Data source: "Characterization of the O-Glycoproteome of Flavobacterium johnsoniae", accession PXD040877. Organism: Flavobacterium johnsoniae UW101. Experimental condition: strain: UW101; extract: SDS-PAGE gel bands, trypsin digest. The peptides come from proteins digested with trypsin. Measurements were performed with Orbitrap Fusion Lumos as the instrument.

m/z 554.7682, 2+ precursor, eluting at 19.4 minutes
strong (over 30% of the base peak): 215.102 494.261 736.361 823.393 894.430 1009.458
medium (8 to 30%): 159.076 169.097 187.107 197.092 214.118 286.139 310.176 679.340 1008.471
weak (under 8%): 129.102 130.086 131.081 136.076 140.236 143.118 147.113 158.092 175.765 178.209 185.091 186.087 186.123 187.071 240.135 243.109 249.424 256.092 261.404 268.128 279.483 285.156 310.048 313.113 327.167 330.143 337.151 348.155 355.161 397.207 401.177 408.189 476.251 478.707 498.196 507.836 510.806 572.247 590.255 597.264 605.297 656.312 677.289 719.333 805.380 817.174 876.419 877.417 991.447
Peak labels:
mz,ion
147.113,y1
310.176,y2
397.207,y3
494.261,y4
679.340,y6
736.361,y7
823.393,y8
894.430,y9
1009.458,y10
215.102,b2
286.139,b3
129.102,y1-H2O
130.086,y1-NH3
476.251,y4-H2O
605.297,y5-NH3
719.333,y7-NH3
805.380,y8-H2O
876.419,y9-H2O
991.447,y10-H2O
197.092,b2-H2O
268.128,b3-H2O
355.161,b4-H2O
597.264,b7-H2O
187.107,a2
131.081,int AS-CO
158.092,int GQ-CO
159.076,int AS
185.091,int PS
186.087,int GQ
187.071,int N[+0.9840]A
243.109,int GGQ
330.143,int SGGQ
348.155,int PSY
136.076,imm. Y
877.417,y9-H2O+i
Sequences that fit:
* VN[+0.9840]ASGGQPSYK (fairly confident, 95%)
Mods: deamidation on N2
Calculated mass: 1107.5197 Da
Precursor mass error: +2.0 ppm
Share of listed intensity explained: 83%
Source protein: Secretion system C-terminal sorting domain-containing protein (Fjoh_1269, A5FKG0)
Residues: 578-588
Protein's organism: Flavobacterium johnsoniae
Precursor neutral mass: 1107.522 Da
Stretches of unproven order: G6-Q7